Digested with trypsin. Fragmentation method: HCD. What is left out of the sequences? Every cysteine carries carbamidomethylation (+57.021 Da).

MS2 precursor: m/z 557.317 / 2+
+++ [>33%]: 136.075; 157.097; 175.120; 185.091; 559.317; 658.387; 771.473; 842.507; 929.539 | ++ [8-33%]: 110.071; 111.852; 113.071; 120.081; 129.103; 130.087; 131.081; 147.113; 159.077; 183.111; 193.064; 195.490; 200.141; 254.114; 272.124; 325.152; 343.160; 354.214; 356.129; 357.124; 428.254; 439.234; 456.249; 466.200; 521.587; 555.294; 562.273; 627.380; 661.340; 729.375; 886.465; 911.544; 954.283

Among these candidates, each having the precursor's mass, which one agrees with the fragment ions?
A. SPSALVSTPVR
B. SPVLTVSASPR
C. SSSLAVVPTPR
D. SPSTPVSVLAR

Answer: A
Compare the matched b and y ions: 10 for A, 3 for B, 1 for C and 5 for D.

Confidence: near certain, 99%
Peak assignments: 175.120 is y1, 559.317 is y5, 658.387 is y6, 771.473 is y7, 842.507 is y8, 929.539 is y9, 185.091 is b2, 272.124 is b3, 343.160 is b4, 456.249 is b5, 354.214 is y3-NH3, 254.114 is b3-H2O, 325.152 is b4-H2O, 157.097 is a2, 131.081 is int(SA-CO), 159.077 is int(SA)